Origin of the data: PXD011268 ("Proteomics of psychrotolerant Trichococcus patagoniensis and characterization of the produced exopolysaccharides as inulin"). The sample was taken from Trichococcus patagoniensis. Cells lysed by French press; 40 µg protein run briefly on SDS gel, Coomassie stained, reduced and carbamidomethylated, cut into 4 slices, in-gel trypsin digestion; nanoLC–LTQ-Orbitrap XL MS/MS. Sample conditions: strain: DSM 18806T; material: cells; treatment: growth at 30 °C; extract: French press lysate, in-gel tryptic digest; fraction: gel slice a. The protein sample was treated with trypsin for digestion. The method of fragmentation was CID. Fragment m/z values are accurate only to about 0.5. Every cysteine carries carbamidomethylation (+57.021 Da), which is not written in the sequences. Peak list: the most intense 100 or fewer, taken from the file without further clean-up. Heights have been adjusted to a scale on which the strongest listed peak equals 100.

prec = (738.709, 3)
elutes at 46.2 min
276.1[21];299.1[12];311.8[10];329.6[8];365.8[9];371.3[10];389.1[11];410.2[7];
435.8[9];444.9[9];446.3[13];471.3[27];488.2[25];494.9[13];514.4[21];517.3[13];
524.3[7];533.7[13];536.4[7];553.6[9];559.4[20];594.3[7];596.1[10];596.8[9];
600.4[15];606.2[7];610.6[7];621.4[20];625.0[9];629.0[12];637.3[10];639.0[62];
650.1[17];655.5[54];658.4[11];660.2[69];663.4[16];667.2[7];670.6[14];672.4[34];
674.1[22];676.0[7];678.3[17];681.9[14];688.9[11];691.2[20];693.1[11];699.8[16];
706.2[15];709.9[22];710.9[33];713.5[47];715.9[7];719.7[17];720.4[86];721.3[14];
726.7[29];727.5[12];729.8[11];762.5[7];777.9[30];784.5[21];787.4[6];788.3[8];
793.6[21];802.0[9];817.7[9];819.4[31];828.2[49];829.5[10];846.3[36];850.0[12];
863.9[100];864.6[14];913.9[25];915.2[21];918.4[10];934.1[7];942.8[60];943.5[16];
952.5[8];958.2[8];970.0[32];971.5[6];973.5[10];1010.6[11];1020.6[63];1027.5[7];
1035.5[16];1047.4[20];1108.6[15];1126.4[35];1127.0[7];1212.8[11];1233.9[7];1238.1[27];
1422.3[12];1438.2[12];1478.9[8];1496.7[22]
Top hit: EAEPWNDKGVEAEVTAVLTR
Probability: 99%
Monoisotopic mass: 2213.0964 Da; Matched intensity: 33%; Cleavages seen: 12 of 19; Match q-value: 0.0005
Ions assigned:
276.1  y2
389.1  y3
444.9  y8 2+
488.2  y4
514.4  b9 2+
559.4  y5
594.3  y11 2+
596.8  y16 3+
660.2  y6
672.4  y18 3+
777.9  b14 2+
819.4  b15-H2O 2+
828.2  b15 2+
863.9  b16 2+
942.8  y17 2+
970.0  b18 2+
1020.6  b19 2+
1027.5  b9
1126.4  b10